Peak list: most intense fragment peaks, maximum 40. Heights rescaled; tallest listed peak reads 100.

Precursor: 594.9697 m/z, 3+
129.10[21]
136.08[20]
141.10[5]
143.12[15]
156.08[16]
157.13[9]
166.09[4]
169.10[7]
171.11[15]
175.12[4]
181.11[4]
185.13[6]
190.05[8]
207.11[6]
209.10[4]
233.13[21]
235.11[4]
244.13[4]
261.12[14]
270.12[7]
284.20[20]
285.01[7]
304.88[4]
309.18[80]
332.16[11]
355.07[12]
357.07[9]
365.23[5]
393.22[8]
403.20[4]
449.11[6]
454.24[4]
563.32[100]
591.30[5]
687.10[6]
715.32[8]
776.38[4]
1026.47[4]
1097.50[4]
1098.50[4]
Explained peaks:
156.08  y1 +H
270.12  y2 +N
454.24  y4 +AI
591.30  y5 +H
776.38  y7 +NA
1026.47  y9 +SY
1097.50  y10 +A
171.11  b2 +GI
284.20  b3 +I
143.12  a2
332.16  APY internal
393.22  AHAI internal
403.20  APYA internal
136.08  imm. Y
1098.50  y10 iso1
Peptide call: GIIAPYAASYNAHAINH (0.99)
Calculated monoisotopic mass: 1781.8849 Da
Intensity explained: 28%
Bonds covered: 9 of 16
From protein: Uncharacterized protein (HERILL_LOCUS5717, A0A7R8YRC1)
Protein positions: 20-36
Protein's organism: Hermetia illucens
Precursor neutral mass: 1781.887 Da

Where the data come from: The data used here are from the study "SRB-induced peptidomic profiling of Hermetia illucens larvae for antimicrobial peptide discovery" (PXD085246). Organism of origin: Hermetia illucens. Sample conditions: material: whole larvae; time: fifth-instar larvae, 24 h after challenge; treatment: untreated control; extract: 8 M urea lysate, ultrafiltration filtrate (peptides). Peptides analyzed as is, no protease digest. Note that the data were acquired on Q Exactive HF-X with HCD fragmentation.